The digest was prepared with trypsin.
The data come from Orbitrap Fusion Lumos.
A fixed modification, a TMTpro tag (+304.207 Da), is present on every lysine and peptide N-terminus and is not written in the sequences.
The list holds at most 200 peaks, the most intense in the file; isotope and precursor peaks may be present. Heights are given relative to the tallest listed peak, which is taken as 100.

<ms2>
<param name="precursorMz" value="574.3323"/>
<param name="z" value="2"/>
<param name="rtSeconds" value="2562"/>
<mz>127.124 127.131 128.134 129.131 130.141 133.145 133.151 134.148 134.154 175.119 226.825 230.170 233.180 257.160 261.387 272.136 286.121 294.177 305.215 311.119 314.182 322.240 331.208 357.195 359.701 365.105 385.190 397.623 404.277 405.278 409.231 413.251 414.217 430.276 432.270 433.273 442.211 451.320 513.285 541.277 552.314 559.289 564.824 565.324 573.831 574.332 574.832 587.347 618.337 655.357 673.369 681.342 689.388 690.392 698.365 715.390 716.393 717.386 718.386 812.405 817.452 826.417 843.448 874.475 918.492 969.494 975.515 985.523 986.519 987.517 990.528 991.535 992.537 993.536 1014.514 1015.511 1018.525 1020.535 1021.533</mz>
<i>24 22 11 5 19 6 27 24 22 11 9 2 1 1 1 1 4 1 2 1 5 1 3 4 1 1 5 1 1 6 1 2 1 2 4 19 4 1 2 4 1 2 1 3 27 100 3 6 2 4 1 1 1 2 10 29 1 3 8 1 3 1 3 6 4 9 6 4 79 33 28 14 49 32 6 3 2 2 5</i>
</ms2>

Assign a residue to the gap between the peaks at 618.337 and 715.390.
Gap 97.053: proline (P), residue mass 97.053.

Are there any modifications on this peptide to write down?
No modifications to list.

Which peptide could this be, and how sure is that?
QPGMVGVR, 99%

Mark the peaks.
574.332 -> prec++; 715.390 -> y7; 133.151 -> tag reporter; 127.124 -> tag reporter; 134.148 -> tag reporter; 134.154 -> tag reporter; 127.131 -> tag reporter; 130.141 -> tag reporter; 433.273 -> b1; 128.134 -> tag reporter; 175.119 -> y1; 698.365 -> y7-NH3; 718.386 -> b4; 587.347 -> b3; 405.278 -> a1; 874.475 -> b6; 133.145 -> tag reporter; 129.131 -> tag reporter; 385.190 -> int PGMV; 314.182 -> y3-NH3; 442.211 -> int PGMVG; 541.277 -> int PGMVGV; 286.121 -> int PGM; 565.324 -> prec-H2O++; 331.208 -> y3; 574.832 -> prec++ isotope; 817.452 -> b5; 413.251 -> y4-NH3; 305.215 -> cleaved tag; 430.276 -> y4; 690.392 -> a4; 618.337 -> y6; 257.160 -> y2-NH3; 716.393 -> y7 isotope

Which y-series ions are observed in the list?
y1, y3, y4, y6 and y7.

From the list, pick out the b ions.
b1, b3, b4, b5 and b6.